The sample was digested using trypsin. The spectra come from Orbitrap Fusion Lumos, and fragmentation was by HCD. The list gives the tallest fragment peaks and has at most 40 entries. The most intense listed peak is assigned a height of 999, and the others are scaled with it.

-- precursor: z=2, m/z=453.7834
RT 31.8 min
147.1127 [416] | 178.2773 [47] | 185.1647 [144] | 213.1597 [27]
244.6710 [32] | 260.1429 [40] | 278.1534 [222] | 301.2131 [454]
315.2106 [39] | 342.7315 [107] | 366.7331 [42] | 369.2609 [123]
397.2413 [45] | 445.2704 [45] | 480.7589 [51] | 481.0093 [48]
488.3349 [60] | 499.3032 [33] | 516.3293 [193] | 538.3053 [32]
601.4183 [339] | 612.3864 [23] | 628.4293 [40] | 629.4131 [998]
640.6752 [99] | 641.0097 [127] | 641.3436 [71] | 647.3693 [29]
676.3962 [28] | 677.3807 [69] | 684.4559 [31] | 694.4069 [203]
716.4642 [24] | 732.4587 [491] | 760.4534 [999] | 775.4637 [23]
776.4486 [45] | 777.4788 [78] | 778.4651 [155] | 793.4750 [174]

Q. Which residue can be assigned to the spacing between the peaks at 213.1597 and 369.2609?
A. Between the peaks lies a gap of 156.1012, matching arginine (R), for which the residue mass is 156.1011.

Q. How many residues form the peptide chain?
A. Length: 7 residues.

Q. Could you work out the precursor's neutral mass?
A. Result 905.552 Da; calc: (m/z − 1.00728) × 2.

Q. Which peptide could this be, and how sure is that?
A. LVRFLMK
Confidence in the match: firm, 99%

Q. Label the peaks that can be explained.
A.
147.1127	y1
278.1534	y2
538.3053	y4
694.4069	y5
793.4750	y6
397.2413	y6^2
213.1597	b2
369.2609	b3
516.3293	b4
629.4131	b5
315.2106	b5^2
760.4534	b6
260.1429	y2-H2O
677.3807	y5-NH3
776.4486	y6-NH3
499.3032	b4-NH3
612.3864	b5-NH3
185.1647	a2
488.3349	a4
601.4183	a5
732.4587	a6
445.2704	parent-NH3^2

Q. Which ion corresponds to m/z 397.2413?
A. What appears at m/z 397.2413 is y6^2, namely the last 6 residues (VRFLMK), charge 2+.